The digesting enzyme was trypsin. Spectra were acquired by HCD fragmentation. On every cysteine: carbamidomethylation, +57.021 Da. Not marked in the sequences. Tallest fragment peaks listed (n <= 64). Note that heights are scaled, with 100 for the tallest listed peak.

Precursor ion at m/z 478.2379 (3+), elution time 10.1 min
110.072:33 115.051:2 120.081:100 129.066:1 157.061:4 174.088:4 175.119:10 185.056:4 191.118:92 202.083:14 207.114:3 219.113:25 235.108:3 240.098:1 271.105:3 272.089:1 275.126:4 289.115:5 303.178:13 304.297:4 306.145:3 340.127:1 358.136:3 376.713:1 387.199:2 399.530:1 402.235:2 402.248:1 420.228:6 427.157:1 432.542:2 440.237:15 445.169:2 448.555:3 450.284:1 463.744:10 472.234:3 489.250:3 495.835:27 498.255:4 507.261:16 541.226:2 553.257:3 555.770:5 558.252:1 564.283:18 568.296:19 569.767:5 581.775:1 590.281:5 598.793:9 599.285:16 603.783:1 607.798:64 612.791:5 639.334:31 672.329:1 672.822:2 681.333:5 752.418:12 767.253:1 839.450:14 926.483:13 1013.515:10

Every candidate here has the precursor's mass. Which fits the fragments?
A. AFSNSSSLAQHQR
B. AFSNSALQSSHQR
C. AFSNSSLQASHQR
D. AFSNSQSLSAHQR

A, sequence AFSNSSSLAQHQR. The number of matched b and y ions is 18 for A, 12 for B, 14 for C and 12 for D.

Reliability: 0.99
Annotation:
y1 +R: 175.12
y2 +Q: 303.18
y3 +H: 440.24
y4 +Q: 568.30
y5 +A: 639.33
y6 +L: 752.42
y6++: 376.71
y7 +S: 839.45
y7++: 420.23
y8 +S: 926.48
y8++: 463.74
y9 +S: 1013.52
y9++: 507.26
y10++ +N: 564.28
y11++ +S: 607.80
y12++ +F: 681.33
b2 +AF: 219.11
b3 +S: 306.15
y9-H2O++: 498.26
y10-NH3++: 555.77
y11-H2O++: 598.79
y11-NH3++: 599.29
y12-H2O++: 672.33
y12-NH3++: 672.82
a2: 191.12
precursor-H2O+++: 472.23
internal-SN-CO: 174.09
internal-SN: 202.08
internal-FS-CO: 207.11
internal-FS: 235.11
internal-SNS-H2O: 271.11
internal-SNS: 289.12
Imm-H: 110.07
Imm-F: 120.08